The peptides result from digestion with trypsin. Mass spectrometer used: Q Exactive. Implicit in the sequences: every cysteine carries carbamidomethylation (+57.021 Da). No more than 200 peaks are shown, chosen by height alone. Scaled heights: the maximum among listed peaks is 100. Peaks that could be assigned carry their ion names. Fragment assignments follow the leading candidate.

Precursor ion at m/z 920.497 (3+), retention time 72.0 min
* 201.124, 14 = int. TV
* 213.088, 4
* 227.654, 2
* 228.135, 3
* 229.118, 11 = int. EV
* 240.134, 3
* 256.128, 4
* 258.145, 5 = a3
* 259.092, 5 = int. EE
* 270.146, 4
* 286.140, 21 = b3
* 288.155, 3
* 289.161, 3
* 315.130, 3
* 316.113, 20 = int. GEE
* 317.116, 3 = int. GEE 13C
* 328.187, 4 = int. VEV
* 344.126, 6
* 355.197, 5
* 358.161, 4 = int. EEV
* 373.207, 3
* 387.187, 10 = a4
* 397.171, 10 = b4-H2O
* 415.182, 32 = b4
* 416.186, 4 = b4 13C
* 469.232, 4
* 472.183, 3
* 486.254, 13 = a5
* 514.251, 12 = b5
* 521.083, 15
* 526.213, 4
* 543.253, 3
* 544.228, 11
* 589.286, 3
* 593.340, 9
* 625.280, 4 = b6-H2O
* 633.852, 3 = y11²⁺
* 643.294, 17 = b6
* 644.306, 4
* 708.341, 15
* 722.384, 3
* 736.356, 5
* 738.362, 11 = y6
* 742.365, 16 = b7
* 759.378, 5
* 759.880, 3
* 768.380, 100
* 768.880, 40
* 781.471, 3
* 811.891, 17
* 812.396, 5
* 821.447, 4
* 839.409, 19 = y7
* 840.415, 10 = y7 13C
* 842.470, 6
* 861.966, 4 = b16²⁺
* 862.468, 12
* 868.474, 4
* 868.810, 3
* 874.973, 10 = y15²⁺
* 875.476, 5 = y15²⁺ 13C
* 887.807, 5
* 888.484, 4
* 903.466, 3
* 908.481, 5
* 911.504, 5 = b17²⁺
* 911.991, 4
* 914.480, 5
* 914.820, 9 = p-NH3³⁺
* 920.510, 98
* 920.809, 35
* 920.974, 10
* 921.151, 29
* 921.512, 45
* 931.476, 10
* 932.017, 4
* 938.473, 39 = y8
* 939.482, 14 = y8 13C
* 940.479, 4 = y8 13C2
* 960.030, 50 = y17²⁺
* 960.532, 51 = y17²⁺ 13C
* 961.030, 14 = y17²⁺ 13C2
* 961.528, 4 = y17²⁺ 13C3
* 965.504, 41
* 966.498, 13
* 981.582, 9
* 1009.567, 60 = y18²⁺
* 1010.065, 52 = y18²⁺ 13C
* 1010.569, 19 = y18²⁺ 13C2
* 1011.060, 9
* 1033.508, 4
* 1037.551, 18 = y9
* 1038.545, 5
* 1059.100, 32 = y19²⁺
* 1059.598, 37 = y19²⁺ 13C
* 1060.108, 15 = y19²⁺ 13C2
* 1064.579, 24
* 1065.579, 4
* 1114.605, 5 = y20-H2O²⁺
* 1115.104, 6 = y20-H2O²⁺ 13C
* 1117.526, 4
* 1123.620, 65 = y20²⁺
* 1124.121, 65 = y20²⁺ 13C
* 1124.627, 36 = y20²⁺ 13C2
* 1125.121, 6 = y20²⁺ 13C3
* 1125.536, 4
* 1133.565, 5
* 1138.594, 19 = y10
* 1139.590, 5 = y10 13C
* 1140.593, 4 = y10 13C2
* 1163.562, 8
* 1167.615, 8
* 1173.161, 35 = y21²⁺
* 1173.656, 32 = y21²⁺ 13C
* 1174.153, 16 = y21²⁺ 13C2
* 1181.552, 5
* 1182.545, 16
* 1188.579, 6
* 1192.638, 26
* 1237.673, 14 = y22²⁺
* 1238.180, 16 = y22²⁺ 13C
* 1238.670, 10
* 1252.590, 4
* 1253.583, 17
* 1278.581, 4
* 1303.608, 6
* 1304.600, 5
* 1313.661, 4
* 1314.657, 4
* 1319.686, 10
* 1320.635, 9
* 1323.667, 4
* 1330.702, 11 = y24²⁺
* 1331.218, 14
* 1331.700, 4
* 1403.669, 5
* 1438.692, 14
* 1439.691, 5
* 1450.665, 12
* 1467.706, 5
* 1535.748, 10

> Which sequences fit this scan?
1) VGEEVEVVGLRPTQKTVVTGVEMFR (99%)

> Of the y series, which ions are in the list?
y6, y7, y8, y9, y10, y11, y15, y17, y18, y19, y20, y21, y22 and y24.

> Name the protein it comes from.
Elongation factor Tu 2 (tuf2, Q1D776), residues 241 to 265; number of other genes with the same peptide: 1.